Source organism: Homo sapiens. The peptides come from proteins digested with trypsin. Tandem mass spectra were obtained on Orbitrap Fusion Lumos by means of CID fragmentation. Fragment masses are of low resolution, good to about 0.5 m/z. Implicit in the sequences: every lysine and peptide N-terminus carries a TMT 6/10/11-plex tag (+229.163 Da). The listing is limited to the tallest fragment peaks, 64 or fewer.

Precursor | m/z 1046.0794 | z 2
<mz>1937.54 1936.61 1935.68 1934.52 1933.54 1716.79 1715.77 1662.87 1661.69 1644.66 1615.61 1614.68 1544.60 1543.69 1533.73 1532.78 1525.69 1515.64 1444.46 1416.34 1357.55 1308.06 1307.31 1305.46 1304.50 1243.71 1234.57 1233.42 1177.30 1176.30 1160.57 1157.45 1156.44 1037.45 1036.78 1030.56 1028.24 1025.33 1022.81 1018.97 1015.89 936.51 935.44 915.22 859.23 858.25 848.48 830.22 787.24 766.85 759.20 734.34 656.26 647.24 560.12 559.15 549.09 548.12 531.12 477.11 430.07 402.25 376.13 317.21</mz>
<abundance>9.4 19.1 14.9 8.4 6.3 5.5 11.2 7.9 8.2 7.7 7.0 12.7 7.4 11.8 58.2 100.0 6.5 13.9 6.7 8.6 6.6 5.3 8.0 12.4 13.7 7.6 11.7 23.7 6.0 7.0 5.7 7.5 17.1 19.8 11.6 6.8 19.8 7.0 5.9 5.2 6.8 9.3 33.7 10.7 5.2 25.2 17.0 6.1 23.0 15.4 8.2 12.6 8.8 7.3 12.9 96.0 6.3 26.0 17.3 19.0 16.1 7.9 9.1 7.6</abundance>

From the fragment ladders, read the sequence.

The precursor is at m/z 1046.0794, its charge is 2+, and its neutral mass is 2090.144 Da.

y ladder, read from the C-terminal end, beginning with water plus a proton (19.018):
y1 376.13: +357.11 = K(+229.16)
y2 477.11: +100.98 = T
y3 548.12: +71.01 = A
y4 647.24: +99.12 = V
y5 734.34: +87.10 = S
y6 848.48: +114.14 = N
y7 935.44: +86.96 = S
y ion 1233.42: +297.98 = an open gap
y ion 1304.50: +71.08 = A
y ion 1532.78: +228.28 = perhaps D + L/I, or E + V, or M + P, or N + N (order unknown)
y ion 1661.69: +128.91 = E
MH+ - last y ion: 429.46 = perhaps A + E, or C + P, or L/I + S, or T + V, after taking off the terminal +229.16 (order unknown)

b series from the N-terminal end, starting value H+ (1.007):
b1 317.21: +316.20 = S with the terminal +229.16
b2 430.07: +112.86 = L/I
b3 559.15: +129.08 = E
b4 656.26: +97.11 = P
b5 787.24: +130.98 = M
b6 858.25: +71.01 = A
b7 915.22: +56.97 = G
b9 1156.44: +241.22 = perhaps L/I + Q (order unknown)
b11 1357.55: +201.11 = perhaps N + S (order unknown)
b12 1444.46: +86.91 = S
b13 1543.69: +99.23 = V
b14 1614.68: +70.99 = A
b15 1715.77: +101.09 = T
MH+ less water exceeds the last b ion by 357.37, corresponding to K(+229.16)

These steps get as far as SLEPMAG(241.22 Da)SNSVATK, leaving the gaps open. L stands for leucine or isoleucine, which have the same mass.

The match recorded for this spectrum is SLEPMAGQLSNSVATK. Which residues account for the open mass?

QL accounts for the 241.22 gap (calc. 241.143).
The whole peptide comes to 2090.145 Da, against 2090.144 measured.

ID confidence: almost certain
Peaks accounted for: y13 1532.78, b3 559.15, y13 isotope 1533.73, y7 935.44, y3 548.12, b6 858.25, y10 1233.42, b5 787.24, y2 477.11, a3 or y3-NH3 531.12, b9 1156.44, y6 848.48, b2 430.07, y13++ 766.85, y13-NH3 or a13 1515.64, y11 1304.50, b3 isotope 560.12, b14 1614.68, y5 734.34, y11 isotope 1305.46, b13 1543.69, y10 isotope 1234.57, precursor-H2O++ 1036.78, b15 1715.77, b7 915.22, y7 isotope 936.51, y1 376.13, b4 656.26, a5 759.20, y14 1661.69, y14 isotope 1662.87, a2 402.25, y14-NH3 1644.66, b1 317.21, b9 isotope 1157.45, b13 isotope 1544.60, y4 647.24, b8-H2O 1025.33, b14 isotope 1615.61, y8-H2O 1030.56, b12 1444.46, b11 1357.55, b13-H2O 1525.69, y3 isotope 549.09, b15 isotope 1716.79, b6 isotope 859.23